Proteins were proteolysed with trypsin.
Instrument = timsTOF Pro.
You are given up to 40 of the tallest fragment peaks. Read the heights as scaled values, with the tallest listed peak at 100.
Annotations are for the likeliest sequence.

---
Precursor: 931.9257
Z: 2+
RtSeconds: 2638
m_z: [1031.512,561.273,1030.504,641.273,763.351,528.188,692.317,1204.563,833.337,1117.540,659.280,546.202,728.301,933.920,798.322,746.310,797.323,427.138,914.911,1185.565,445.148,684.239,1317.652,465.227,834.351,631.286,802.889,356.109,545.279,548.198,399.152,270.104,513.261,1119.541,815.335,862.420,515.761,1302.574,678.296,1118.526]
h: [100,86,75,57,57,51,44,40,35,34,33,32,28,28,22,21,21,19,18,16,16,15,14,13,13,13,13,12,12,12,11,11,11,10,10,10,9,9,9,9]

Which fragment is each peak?
561.273 → y5
692.317 → y6
763.351 → y7
862.420 → y8
1030.504 → y10
515.761 → y10++
1117.540 → y11
1204.563 → y12
1317.652 → y13
802.889 → y16++
445.148 → b4
546.202 → b5
659.280 → b6
746.310 → b7
833.337 → b8
1302.574 → b13
356.109 → b3-H2O
427.138 → b4-H2O
528.188 → b5-H2O
641.273 → b6-H2O
728.301 → b7-H2O
815.335 → b8-H2O
631.286 → a6

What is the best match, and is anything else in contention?
EEDATLSSPAVAMPTMGR
Confidence in the match: 0.99

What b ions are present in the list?
b4, b5, b6, b7, b8 and b13.

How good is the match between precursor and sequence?
The calculated m/z is 931.9348, so the error is -9.7 ppm.

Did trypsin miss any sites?
The peptide contains none.